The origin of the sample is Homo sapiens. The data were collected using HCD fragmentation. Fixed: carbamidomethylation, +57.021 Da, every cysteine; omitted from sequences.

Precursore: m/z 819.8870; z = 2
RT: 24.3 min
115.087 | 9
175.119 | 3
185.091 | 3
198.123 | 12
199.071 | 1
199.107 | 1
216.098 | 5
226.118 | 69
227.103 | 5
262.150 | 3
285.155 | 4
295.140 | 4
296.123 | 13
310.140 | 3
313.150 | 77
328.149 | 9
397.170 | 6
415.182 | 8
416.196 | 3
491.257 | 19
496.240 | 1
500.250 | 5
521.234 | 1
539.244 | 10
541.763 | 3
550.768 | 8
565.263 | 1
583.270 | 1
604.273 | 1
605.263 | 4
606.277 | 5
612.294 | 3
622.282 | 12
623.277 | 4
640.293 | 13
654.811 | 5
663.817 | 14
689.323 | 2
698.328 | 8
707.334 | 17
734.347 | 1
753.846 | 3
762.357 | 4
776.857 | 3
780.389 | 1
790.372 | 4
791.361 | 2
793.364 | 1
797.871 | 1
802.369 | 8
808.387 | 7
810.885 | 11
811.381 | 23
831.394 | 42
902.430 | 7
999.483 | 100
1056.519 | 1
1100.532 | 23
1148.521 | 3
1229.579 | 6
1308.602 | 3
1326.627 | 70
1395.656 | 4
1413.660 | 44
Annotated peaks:
* 175.119 = y1
* 262.150 = y2
* 491.257 = y4
* 606.277 = y5
* 734.347 = y6
* 831.394 = y7
* 902.430 = y8
* 999.483 = y9
* 500.250 = y9^2
* 1100.532 = y10
* 550.768 = y10^2
* 1229.579 = y11
* 1326.627 = y12
* 663.817 = y12^2
* 1413.660 = y13
* 707.334 = y13^2
* 226.118 = b2
* 313.150 = b3
* 539.244 = b5
* 640.293 = b6
* 808.387 = b8
* 1148.521 = b11
* 541.763 = y10-H2O^2
* 654.811 = y12-H2O^2
* 1395.656 = y13-H2O
* 698.328 = y13-H2O^2
* 762.357 = y14-H2O^2
* 295.140 = b3-H2O
* 296.123 = b3-NH3
* 521.234 = b5-H2O
* 622.282 = b6-H2O
* 790.372 = b8-H2O
* 791.361 = b8-NH3
* 198.123 = a2
* 285.155 = a3
* 612.294 = a6
* 780.389 = a8
* 810.885 = p-H2O^2
* 811.381 = p-NH3^2
* 185.091 = int. SP
* 199.107 = int. TP
* 216.098 = int. QS
* 227.103 = int. PE
* 310.140 = int. PET-H2O
* 328.149 = int. PET
* 415.182 = int. SPET
* 496.240 = int. PETPA
Candidates:
1. PQSPETPAPQN(deam)QTSR: 98%
PTMs: deamidation on N11 | Monoisotopic mass: 1637.7645 Da | Protein match: Protein Z-dependent protease inhibitor (SERPINA10, Q9UK55) | Location: 26-40 | Observed mass: 1637.759 Da | Residues the ladder does not order: P1-Q2, Q12-T13